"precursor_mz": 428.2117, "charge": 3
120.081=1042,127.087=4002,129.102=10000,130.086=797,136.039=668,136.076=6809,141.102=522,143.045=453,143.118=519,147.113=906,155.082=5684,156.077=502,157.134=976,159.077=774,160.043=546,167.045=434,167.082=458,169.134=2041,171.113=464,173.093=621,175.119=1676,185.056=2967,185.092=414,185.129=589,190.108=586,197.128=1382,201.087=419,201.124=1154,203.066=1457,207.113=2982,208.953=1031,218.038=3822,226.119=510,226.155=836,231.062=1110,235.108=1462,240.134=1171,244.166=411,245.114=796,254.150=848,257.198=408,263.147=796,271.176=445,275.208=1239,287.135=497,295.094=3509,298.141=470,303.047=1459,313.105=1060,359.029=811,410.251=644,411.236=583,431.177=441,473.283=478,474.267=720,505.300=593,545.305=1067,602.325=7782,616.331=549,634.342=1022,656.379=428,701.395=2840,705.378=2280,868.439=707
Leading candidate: DDLAYAETEKK
Conf.: near certain
Other possibilities: n/a
Mass error: +3.4 ppm | Bonds covered: 7 of 10 | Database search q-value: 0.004 | Precursor neutral mass: 1281.613 Da | Cleavage: one end was not made by the enzyme | Residues whose order the peaks leave open: L3-A4, T8-E9
What each peak is:
y1: 147.113
y2: 275.208
y4: 505.300
y5: 634.342
y6: 705.378
y7: 868.439
b2: 231.062
y1-H2O: 129.102
y1-NH3: 130.086
y2-H2O: 257.198
y5-H2O: 616.331
a2: 203.066
imm(Y): 136.076

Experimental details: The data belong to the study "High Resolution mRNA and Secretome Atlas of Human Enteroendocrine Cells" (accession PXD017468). The sample under study is from Homo sapiens. Sample conditions: material: organoid conditioned medium; treatment: forskolin; dose: 10 µM; time: 24 h secretion after 5 days differentiation; extract: 10 kDa filtrate, endogenous peptides. The proteins underwent trypsin digestion. Acquired on Q Exactive HF with HCD.